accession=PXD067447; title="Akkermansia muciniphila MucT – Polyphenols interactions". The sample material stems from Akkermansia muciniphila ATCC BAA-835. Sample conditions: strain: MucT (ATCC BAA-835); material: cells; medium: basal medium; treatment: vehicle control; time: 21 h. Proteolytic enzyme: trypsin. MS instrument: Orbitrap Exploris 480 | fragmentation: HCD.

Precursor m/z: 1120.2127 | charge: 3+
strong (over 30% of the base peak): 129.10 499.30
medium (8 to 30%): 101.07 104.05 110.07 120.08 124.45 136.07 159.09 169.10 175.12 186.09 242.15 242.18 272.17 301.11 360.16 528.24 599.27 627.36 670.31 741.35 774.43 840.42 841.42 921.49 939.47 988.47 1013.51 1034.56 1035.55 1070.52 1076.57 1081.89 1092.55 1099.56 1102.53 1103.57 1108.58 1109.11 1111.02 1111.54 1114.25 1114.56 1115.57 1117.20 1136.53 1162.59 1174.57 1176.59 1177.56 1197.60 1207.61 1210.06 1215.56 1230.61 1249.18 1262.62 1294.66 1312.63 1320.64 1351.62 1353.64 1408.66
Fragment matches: y1 +R at 175.12, y4 +PNL at 499.30, y5 +Q at 627.36, y6 +F at 774.43, y7 +F at 921.49, b5 at 528.24, b6 +A at 599.27, b7 +A at 670.31, b8 +A at 741.35, b9 +V at 840.42, b13 at 1312.63, b13-H2O at 1294.66, internal-AAV at 242.15, Imm-Q at 101.07, Imm-F at 120.08, Imm-Y at 136.07
Rank 1: AAEQQAAAVVFPELCITGYSCGDLFFQPNLR [fairly confident]
Modifications: none; Monoisotopic mass: 3357.6162 Da; Matched intensity: 38%; Backbone bonds with an ion: 11 of 30; From protein: Glutamine-dependent NAD(+) synthetase (nadE, B2UPI0); Neutral mass: 3357.616 Da; Residues whose order the peaks leave open: A1-Q5, V10-E13, L14-L24, P28-L30